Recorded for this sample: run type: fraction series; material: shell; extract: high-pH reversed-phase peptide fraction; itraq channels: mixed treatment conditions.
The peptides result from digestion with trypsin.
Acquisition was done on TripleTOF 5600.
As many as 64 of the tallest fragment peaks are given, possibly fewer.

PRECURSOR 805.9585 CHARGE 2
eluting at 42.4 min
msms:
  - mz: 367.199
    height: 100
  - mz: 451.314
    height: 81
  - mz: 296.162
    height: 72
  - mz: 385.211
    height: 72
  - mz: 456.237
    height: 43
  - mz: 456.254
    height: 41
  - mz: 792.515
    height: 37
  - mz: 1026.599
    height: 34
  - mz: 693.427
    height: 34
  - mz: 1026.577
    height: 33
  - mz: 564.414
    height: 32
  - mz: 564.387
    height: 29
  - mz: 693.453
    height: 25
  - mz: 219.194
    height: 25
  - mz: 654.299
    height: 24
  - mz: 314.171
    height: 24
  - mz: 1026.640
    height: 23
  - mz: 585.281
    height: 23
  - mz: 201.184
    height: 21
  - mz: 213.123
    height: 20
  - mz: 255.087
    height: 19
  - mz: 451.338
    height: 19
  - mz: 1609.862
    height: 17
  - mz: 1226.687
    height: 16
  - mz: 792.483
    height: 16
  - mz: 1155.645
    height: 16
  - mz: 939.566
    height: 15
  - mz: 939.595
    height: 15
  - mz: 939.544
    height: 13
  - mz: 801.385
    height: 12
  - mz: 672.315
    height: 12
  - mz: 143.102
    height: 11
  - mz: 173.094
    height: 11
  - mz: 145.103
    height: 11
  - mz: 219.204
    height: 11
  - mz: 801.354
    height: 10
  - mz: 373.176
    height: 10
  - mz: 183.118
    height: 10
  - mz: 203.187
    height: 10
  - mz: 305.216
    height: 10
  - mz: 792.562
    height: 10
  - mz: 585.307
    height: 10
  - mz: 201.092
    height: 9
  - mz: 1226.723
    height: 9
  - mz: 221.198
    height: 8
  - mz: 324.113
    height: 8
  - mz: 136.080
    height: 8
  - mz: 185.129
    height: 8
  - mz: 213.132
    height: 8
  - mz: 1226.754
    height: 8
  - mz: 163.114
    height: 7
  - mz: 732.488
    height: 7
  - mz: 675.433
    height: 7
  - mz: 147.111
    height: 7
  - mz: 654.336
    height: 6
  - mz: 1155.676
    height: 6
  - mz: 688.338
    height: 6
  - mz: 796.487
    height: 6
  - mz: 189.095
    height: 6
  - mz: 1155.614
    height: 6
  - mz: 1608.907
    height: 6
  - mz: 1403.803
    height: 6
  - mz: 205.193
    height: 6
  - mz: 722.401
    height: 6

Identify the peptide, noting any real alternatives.
[Acetyl]-AVTAAESFVEIK[iTRAQ8plex] (confidence 99%)

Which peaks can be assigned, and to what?
a2 (185.129) | b2 (213.123) | b3-H2O (296.162) | b3 (314.171) | b4-H2O (367.199) | b4 (385.211) | y1 (451.314) | b5 (456.237) | b6 (585.281) | b7-H2O (654.299) | b7 (672.315) | y3-H2O (675.433) | y3 (693.453) | y4 (792.515) | b8-H2O (801.385) | y5 (939.595) | y6 (1026.599) | y7 (1155.645) | y8 (1226.687)

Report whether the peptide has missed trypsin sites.
Zero.

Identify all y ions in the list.
y1, y3, y4, y5, y6, y7 and y8.

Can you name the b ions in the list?
b2, b3, b4, b5, b6 and b7.